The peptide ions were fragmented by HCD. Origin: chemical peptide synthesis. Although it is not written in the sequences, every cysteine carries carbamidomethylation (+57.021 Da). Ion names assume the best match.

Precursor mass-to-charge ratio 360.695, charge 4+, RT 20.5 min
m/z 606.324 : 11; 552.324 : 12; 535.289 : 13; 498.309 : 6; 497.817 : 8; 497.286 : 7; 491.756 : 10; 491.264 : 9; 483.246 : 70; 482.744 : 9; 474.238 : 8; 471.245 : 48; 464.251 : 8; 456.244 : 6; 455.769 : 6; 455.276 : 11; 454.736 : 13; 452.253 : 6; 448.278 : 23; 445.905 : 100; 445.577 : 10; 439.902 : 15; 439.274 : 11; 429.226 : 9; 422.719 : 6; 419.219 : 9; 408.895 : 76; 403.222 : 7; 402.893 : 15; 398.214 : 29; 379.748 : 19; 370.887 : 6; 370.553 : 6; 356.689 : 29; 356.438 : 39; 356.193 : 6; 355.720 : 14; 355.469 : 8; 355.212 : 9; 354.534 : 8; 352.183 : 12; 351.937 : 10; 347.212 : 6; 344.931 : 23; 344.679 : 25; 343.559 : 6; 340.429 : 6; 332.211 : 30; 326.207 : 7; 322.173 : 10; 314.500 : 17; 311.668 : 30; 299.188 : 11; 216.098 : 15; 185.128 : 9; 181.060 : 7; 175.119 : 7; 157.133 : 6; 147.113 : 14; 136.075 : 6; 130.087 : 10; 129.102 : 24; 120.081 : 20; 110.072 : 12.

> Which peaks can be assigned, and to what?
ion	m/z
y11^3	408.895
p-17^4	356.438
y9^3	332.211
p-17^4 13C	356.689
y1-18	129.102
y8^2	448.278
y7^2	379.748
b2	216.098
y1	147.113
immonium H	110.072
y8^3	299.188
y8-18^2	439.274
y1-17	130.087
y9^2	497.817
p-18^4	356.193
y10^3 13C	370.887
y10^3	370.553

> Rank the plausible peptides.
SQDDVHTAARVLK (0.99)

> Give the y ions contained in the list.
y1, y7, y8, y9, y10 and y11.

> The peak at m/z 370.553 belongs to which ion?
m/z 370.553 is labelled y10^3, which refers to the last 10 residues (DVHTAARVLK), charge 3+.